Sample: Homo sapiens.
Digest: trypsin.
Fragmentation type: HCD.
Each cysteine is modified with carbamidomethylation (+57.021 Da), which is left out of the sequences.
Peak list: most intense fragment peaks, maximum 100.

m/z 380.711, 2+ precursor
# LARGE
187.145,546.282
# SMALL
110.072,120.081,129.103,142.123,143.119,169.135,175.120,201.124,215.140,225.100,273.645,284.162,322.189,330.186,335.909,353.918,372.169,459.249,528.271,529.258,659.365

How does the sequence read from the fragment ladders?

The precursor appears at m/z 380.711 with charge 2+; its neutral mass is 759.407 Da.

Take water plus a proton (19.018) as the start and read the y series from the C-terminus:
y1 175.120: +156.102 = R
y2 322.189: +147.069 = F
y3 459.249: +137.060 = H
y4 546.282: +87.033 = S
y5 659.365: +113.083 = L/I
Delta mass, final y ion to intact peptide (MH+): 101.05 = T

The matching sequence is TLSHFR, which has a calculated mass of 759.403 Da. Telling L from I takes more than these masses.

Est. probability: 99%
Ions assigned:
  546.28 y4
  187.15 a2
  215.14 b2
  459.25 y3
  322.19 y2
  175.12 y1
  225.10 int SH
  659.37 y5
  529.26 y4-17
  528.27 y4-18
  273.65 y4^2+
  110.07 H immonium
  120.08 F immonium
  201.12 int LS
  284.16 b3-18
  372.17 int SHF
  330.19 y5^2+